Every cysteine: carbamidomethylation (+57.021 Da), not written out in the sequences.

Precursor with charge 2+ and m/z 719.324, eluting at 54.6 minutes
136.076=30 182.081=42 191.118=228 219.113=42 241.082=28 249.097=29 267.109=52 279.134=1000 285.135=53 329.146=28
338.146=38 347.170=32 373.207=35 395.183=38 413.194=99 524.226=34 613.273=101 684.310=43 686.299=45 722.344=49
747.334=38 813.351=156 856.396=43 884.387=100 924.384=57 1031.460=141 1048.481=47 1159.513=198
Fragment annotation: 182.081 is y1 +Y, 279.134 is y2 +P, 219.113 is b2 +AF, 347.170 is b3 +Q, 747.334 is b7, 884.387 is b8 +H, 1031.460 is b9 +F, 1159.513 is b10 +Q, 191.118 is a2, 856.396 is a8, 249.097 is internal EH-H2O, 267.109 is internal EH, 285.135 is internal HF, 329.146 is internal QEA, 338.146 is internal AEH, 413.194 is internal HFQ, 136.076 is Y immonium
Best hit: AFQEAAEHFQPY (prob. 99%)
Elemental formula: C67H88N16O20
Bonds covered: 7 of 11
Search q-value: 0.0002
Protein: Calsequestrin-2 (Casq2, O09161)
Residues: 181-192
Taxon: Mus musculus

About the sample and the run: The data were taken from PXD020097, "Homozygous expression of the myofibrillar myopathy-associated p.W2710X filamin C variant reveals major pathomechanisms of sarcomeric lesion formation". Derived from Mus musculus. Recorded for this sample: material: soleus muscle fiber sarcoplasm, laser-microdissected; extract: tryptic digest. Protein cleavage by trypsin. Spectra were acquired on Q Exactive.